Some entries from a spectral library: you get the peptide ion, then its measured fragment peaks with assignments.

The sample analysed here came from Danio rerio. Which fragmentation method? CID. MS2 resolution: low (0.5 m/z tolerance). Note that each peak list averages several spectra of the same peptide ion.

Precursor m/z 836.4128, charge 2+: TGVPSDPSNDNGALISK
-----
{234.0, 5%} (y(2))
{282.0, 5%}
{300.2, 10%}
{347.4, 4%} (y(3))
{460.4, 3%} (y(4))
{539.2, 5%} (b(6)-H2O)
{557.4, 12%} (b(6))
{588.4, 4%} (y(6))
{616.2, 11%} (y(12)++)
{699.8, 12%}
{702.4, 11%} (y(7))
{708.0, 100%} (y(14)++)
{713.4, 8%} (a(8))
{723.4, 3%} (b(8)-H2O)
{757.4, 6%} (y(15)++)
{817.4, 4%} (y(8))
{819.8, 4%}
{825.2, 3%}
{828.2, 5%}
{970.6, 3%} (b(10))
{1099.6, 4%}
{1115.6, 54%} (y(11))
{1117.6, 12%}
{1181.6, 5%}
{1231.6, 5%}
{1317.8, 4%} (y(13))
{1397.8, 2%} (y(14)-NH3)
{1414.8, 4%} (y(14))
{1422.8, 3%}
{1439.6, 6%}
-----
ID confidence: secure

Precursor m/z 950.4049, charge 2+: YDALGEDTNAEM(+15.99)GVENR
-----
{289.0, 32%} (y(2))
{418.2, 76%} (y(3))
{574.4, 48%} (y(5))
{721.4, 81%} (y(6))
{723.2, 32%}
{776.0, 28%} (y(14)++)
{804.2, 27%}
{832.4, 33%}
{850.6, 65%} (y(7))
{901.4, 32%}
{910.0, 29%}
{914.0, 30%}
{919.4, 100%}
{921.4, 36%} (y(8))
{925.0, 21%}
{936.2, 27%}
{942.0, 46%}
{944.0, 36%}
{979.2, 32%}
{1136.6, 54%} (y(10))
{1195.2, 32%}
{1251.6, 36%} (y(11))
{1309.6, 25%} (b(12)-NH3)
{1374.0, 18%}
{1422.6, 21%}
{1437.8, 41%} (y(13))
{1464.6, 41%} (b(14)-H2O)
{1483.6, 26%}
-----
ID confidence: secure

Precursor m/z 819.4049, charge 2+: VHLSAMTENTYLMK
-----
{237.0, 35%} (b(2))
{350.2, 48%} (b(3))
{351.4, 24%}
{391.2, 25%} (y(3))
{490.2, 21%} (b(5)-H2O)
{508.2, 33%} (b(5))
{554.4, 28%} (y(4))
{621.2, 21%} (b(6)-H2O)
{639.4, 40%} (b(6))
{640.4, 21%} (b(6) iso1)
{655.4, 21%} (y(5))
{722.4, 21%} (b(7)-H2O)
{737.4, 24%}
{740.4, 27%} (b(7))
{760.8, 28%}
{769.4, 35%} (y(6))
{770.4, 40%}
{771.0, 24%}
{798.0, 24%}
{799.6, 29%}
{800.4, 24%}
{802.0, 49%}
{802.4, 50%}
{803.0, 33%}
{808.4, 32%}
{809.0, 29%}
{809.6, 31%}
{810.4, 100%} (precursor-H2O++)
{810.8, 100%}
{811.4, 73%}
{812.0, 42%}
{812.4, 34%}
{813.0, 23%}
{869.4, 26%} (b(8))
{870.2, 21%}
{898.4, 33%} (y(7))
{899.4, 24%} (y(7) iso1)
{900.4, 25%}
{983.4, 22%} (b(9))
{999.4, 57%} (y(8))
{1000.4, 36%} (y(8) iso1)
{1001.4, 22%}
{1084.6, 23%} (b(10))
{1130.6, 68%} (y(9))
{1131.6, 41%} (y(9) iso1)
{1132.6, 28%}
{1201.6, 33%} (y(10))
{1202.6, 28%} (y(10) iso1)
{1203.6, 21%}
{1247.6, 26%} (b(11))
{1248.6, 22%} (b(11) iso1)
{1288.6, 77%} (y(11))
{1289.6, 53%} (y(11) iso1)
{1290.6, 35%}
{1291.6, 23%}
{1360.6, 26%} (b(12))
{1361.6, 24%} (b(12) iso1)
{1383.8, 22%}
{1401.8, 83%} (y(12))
{1402.8, 58%} (y(12) iso1)
{1403.6, 32%}
{1404.8, 23%}
{1491.8, 23%} (b(13))
{1492.8, 22%} (b(13) iso1)
-----
ID confidence: secure

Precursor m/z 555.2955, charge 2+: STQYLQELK
-----
{189.0, 4%}
{260.2, 7%} (y(2))
{371.2, 8%}
{388.2, 5%}
{389.2, 10%} (y(3))
{390.4, 4%}
{451.4, 19%}
{452.4, 30%} (y(7)-H2O++ or a(4))
{452.8, 21%}
{453.2, 8%}
{453.8, 6%}
{461.4, 22%} (y(7)++)
{461.8, 14%}
{480.2, 9%} (b(4))
{497.2, 7%}
{500.4, 5%} (y(4)-NH3)
{506.8, 6%}
{507.4, 4%}
{511.0, 5%}
{517.4, 25%} (y(4))
{518.4, 8%} (y(4) iso1)
{524.8, 5%}
{525.2, 5%}
{526.2, 5%}
{528.8, 5%}
{529.8, 4%}
{530.8, 4%}
{533.2, 5%}
{535.0, 4%}
{536.8, 6%}
{537.4, 10%}
{537.8, 16%}
{538.2, 11%}
{538.8, 6%}
{539.4, 4%}
{541.0, 5%}
{543.2, 6%}
{544.4, 8%}
{544.8, 10%}
{545.4, 10%}
{545.8, 9%}
{546.4, 100%} (precursor-H2O++)
{546.8, 60%}
{547.4, 24%}
{547.8, 9%}
{548.4, 7%}
{549.4, 7%}
{550.0, 6%}
{575.4, 5%} (b(5)-H2O)
{576.4, 4%}
{593.4, 10%} (b(5))
{594.4, 4%} (b(5) iso1)
{630.4, 20%} (y(5))
{631.4, 6%} (y(5) iso1)
{721.4, 7%} (b(6))
{793.6, 36%} (y(6))
{794.4, 14%} (y(6) iso1)
{795.6, 4%}
{850.4, 6%} (b(7))
{921.6, 18%} (y(7))
{922.6, 8%} (y(7) iso1)
{927.6, 4%}
{963.6, 11%} (b(8))
{964.6, 6%} (b(8) iso1)
-----
ID confidence: secure

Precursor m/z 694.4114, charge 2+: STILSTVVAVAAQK
-----
{258.0, 6%}
{346.2, 82%} (y(3))
{347.2, 20%}
{400.2, 9%} (y(4)-NH3)
{415.2, 9%} (b(4))
{417.2, 100%} (y(4))
{418.2, 17%} (y(4) iso1)
{419.2, 11%}
{499.2, 8%} (y(5)-NH3)
{516.2, 36%} (y(5))
{517.2, 19%}
{585.2, 6%} (b(6)-H2O)
{587.4, 31%} (y(6))
{588.2, 9%}
{637.0, 5%}
{648.4, 11%}
{666.4, 24%}
{667.4, 7%}
{667.8, 10%}
{669.4, 6%} (y(7)-NH3)
{676.4, 31%}
{677.0, 28%}
{677.4, 11%}
{680.2, 13%}
{684.4, 14%} (b(7)-H2O)
{685.4, 24%} (precursor-H2O++)
{686.4, 79%} (y(7))
{687.4, 32%} (y(7) iso1)
{688.4, 15%}
{765.4, 11%}
{783.4, 14%} (b(8)-H2O)
{784.4, 8%} (b(8)-H2O iso1)
{785.4, 10%} (y(8))
{786.4, 6%} (y(8) iso1)
{819.4, 6%}
{836.4, 11%}
{837.6, 7%}
{854.4, 23%} (b(9)-H2O)
{855.4, 8%} (b(9)-H2O iso1)
{872.4, 16%} (b(9))
{873.6, 7%} (b(9) iso1)
{886.6, 5%} (y(9))
{887.6, 8%}
{935.6, 16%}
{936.6, 8%}
{937.6, 13%}
{943.6, 6%} (a(10))
{953.6, 41%} (b(10)-H2O)
{954.6, 16%} (b(10)-H2O iso1)
{955.6, 6%}
{971.6, 44%} (b(10))
{972.6, 12%} (b(10) iso1)
{973.6, 16%} (y(10))
{974.6, 10%} (y(10) iso1)
{1006.4, 9%}
{1024.6, 30%} (b(11)-H2O)
{1025.6, 23%} (b(11)-H2O iso1)
{1026.2, 6%}
{1042.6, 53%} (b(11))
{1043.6, 30%} (b(11) iso1)
{1044.6, 8%}
{1113.6, 11%} (b(12))
{1114.6, 13%}
{1241.6, 8%} (b(13))
-----
ID confidence: secure

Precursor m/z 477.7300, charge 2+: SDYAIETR
-----
{136.0, 9%}
{157.0, 10%}
{175.0, 10%} (y(1) or a(2))
{203.0, 23%} (b(2))
{235.0, 11%}
{276.2, 26%} (y(2))
{277.2, 10%}
{366.2, 29%} (b(3))
{367.2, 12%}
{374.2, 13%}
{376.8, 33%} (y(6)++)
{377.2, 13%}
{377.8, 10%}
{389.6, 10%}
{391.4, 11%}
{405.2, 100%} (y(3))
{406.2, 21%} (y(3) iso1)
{419.2, 34%} (b(4)-H2O)
{420.2, 11%} (b(4)-H2O iso1)
{436.4, 18%}
{437.2, 58%} (b(4))
{438.2, 19%} (b(4) iso1)
{450.8, 9%}
{451.2, 11%}
{455.2, 13%}
{457.2, 10%}
{457.8, 10%}
{458.2, 10%}
{459.2, 12%}
{459.8, 25%}
{460.2, 15%}
{460.8, 11%}
{461.2, 12%}
{462.0, 9%}
{464.0, 9%}
{465.2, 12%}
{467.2, 18%}
{467.8, 12%}
{468.8, 83%} (precursor-H2O++)
{469.2, 45%}
{470.2, 16%}
{470.6, 15%}
{471.2, 10%}
{471.6, 15%}
{472.2, 18%}
{472.6, 15%}
{482.2, 11%}
{483.4, 9%}
{500.4, 13%}
{518.4, 96%} (y(4))
{519.4, 28%} (y(4) iso1)
{520.4, 9%}
{532.2, 23%}
{550.2, 42%} (b(5))
{551.4, 14%}
{589.4, 57%} (y(5))
{590.4, 21%} (y(5) iso1)
{591.4, 10%}
{679.4, 17%} (b(6))
{682.4, 14%}
{751.2, 11%}
{752.4, 60%} (y(6))
{753.4, 25%} (y(6) iso1)
{769.4, 10%}
-----
ID confidence: secure